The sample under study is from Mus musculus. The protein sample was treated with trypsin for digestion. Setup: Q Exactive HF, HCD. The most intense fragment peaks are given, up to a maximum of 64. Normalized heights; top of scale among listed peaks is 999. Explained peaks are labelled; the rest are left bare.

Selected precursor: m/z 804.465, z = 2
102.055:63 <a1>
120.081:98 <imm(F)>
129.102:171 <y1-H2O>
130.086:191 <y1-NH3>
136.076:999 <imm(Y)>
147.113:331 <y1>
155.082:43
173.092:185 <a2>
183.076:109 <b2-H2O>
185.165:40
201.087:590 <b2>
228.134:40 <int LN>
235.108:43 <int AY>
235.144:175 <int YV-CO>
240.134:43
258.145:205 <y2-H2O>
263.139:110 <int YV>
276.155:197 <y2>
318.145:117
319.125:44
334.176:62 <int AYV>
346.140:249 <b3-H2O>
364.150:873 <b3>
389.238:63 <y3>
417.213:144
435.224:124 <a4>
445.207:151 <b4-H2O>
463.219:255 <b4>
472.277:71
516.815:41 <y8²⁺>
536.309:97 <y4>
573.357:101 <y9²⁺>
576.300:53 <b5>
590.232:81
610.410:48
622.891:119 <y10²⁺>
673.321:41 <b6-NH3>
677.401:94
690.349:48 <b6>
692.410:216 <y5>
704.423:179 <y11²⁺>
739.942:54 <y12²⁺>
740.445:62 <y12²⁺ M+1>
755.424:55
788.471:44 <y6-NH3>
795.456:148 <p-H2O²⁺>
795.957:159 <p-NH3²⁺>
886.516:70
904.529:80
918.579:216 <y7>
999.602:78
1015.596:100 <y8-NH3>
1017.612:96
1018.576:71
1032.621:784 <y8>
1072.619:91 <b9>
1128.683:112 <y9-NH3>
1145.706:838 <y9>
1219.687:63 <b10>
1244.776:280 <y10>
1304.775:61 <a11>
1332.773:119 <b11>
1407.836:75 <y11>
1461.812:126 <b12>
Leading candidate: EAYVLNIIRFLEK
Chance of being right: 99%
Theoretical neutral mass: 1606.9083 Da
Share of listed intensity explained: 89%
Protein: Sodium/potassium-transporting ATPase subunit beta-1 (Atp1b1, P14094)
Location: 99-111
Protein's organism: Mus musculus
Neutral mass: 1606.915 Da
Cleavage: one end was not made by the enzyme
Stretches of unproven order: none